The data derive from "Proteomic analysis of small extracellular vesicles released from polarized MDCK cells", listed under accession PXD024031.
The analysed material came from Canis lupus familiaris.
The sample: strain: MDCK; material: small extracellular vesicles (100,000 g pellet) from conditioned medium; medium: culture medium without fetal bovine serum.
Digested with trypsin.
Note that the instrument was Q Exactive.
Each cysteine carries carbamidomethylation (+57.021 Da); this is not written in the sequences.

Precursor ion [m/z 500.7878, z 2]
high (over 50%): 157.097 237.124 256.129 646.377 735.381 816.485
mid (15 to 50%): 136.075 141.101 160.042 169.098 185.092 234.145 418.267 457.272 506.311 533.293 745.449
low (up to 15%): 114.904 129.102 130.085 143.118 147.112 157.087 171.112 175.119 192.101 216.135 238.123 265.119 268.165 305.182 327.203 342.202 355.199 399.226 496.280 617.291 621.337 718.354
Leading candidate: SPAVLDLASK
Match confidence: 99%
PTMs: none
Chemical formula: C44H77N11O15
Theoretical neutral mass: 999.5601 Da
Mass error: +1.0 ppm
Bond coverage: 9 of 9
Residues the ladder does not order: none
Fragment matches: {"a2": 157.097, "y8": 816.485, "y6": 646.377, "b3": 256.129, "y7": 745.449, "b2": 185.092, "y9 2+": 457.272, "y4": 418.267, "y5": 533.293, "internal PA": 169.098, "y2": 234.145, "internal PA-CO": 141.101, "y1-H2O": 129.102, "y3": 305.182, "internal AV": 171.112, "y1": 147.112, "a4": 327.203, "b4": 355.199, "internal AVLD": 399.226, "internal AV-CO": 143.118, "internal PAV": 268.165, "y2-H2O": 216.135, "internal PAVLD": 496.280, "internal LDL": 342.202, "y1-NH3": 130.085}